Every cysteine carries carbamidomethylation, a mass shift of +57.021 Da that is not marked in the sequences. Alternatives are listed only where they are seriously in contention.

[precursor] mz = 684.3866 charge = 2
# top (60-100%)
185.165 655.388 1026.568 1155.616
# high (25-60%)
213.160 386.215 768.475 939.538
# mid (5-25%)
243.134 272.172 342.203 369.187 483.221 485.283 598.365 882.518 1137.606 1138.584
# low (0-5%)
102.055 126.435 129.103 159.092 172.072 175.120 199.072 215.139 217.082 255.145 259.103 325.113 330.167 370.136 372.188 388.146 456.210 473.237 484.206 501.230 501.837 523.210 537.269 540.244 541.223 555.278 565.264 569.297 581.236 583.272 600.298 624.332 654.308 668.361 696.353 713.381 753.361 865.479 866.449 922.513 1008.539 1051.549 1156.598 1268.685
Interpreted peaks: {"y6+": 655.388, "y10+": 1026.568, "y11+": 1155.616, "a2+": 185.165, "b2+": 213.160, "y9+": 939.538, "y7+": 768.475, "y3+": 386.215, "y4+": 485.283, "y2+": 272.172, "y8+": 882.518, "y5+": 598.365, "y11-H2O+": 1137.606, "int. LE": 243.134, "y11-NH3+": 1138.584, "b3+": 342.203, "y3-NH3+": 369.187, "y1+": 175.120, "b6-NH3+": 583.272, "int. SGN": 259.103, "int. LE-CO": 215.139, "y2-NH3+": 255.145, "y12+": 1268.685, "int. LES": 330.167, "int. ES-H2O": 199.072, "b7+": 713.381, "int. SGNL": 372.188, "y9-NH3+": 922.513, "b6+": 600.298, "Imm-E": 102.055, "int. GN": 172.072, "int. ES": 217.082, "int. ESGN": 388.146, "b9-H2O+": 865.479, "b7-NH3+": 696.353, "y11-H2O++": 569.297}
Call: VLESGNLGLVNPR
Estimated confidence: confident, 99%
Mods: none; Elemental formula: C59H102N18O19; Precursor error: +1.3 ppm; Matched intensity: 92%; Bonds covered: 12 of 12; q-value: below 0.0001; Protein: Cupin type-2 domain-containing protein (SMACR_03348, A0A8S8ZK08); Protein positions: 77-89; Observed mass: 1366.759 Da; Order taken from the database: none

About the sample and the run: Organism: Sordaria macrospora. Recorded for this sample: strain: R19027 (wild type); genotype: wild type; genome: PRJNA391581; material: mycelium; time: 7 days; medium: BMM liquid medium; method: trypsin digestion, pH 8. The protease here was trypsin.